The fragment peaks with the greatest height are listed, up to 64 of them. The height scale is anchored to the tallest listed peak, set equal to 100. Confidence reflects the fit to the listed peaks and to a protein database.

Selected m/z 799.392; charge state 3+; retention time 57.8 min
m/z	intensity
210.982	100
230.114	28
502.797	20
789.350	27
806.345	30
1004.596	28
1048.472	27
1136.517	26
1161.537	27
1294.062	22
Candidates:
#1 RNDYEAGLELVSSNENVVMTR	tentative, 60%
Measured neutral mass: 2395.154 Da
Annotated peaks: 806.345 is b(7) | 1048.472 is b(9) | 1136.517 is y(10) | 1161.537 is b(10)

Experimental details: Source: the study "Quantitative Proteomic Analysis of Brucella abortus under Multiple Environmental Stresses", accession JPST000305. Sample species: Brucella abortus. Cells were washed, sonicated in lysis buffer, then proteins were reduced, alkylated and trypsin-digested in solution. Nano-LC C18, 195 min gradient, Q Exactive HF, data-dependent top-15 HCD, label-free quantification with Proteome Discoverer/SEQUEST. Experimental condition: strain: 104-M; material: cells. Digest: trypsin.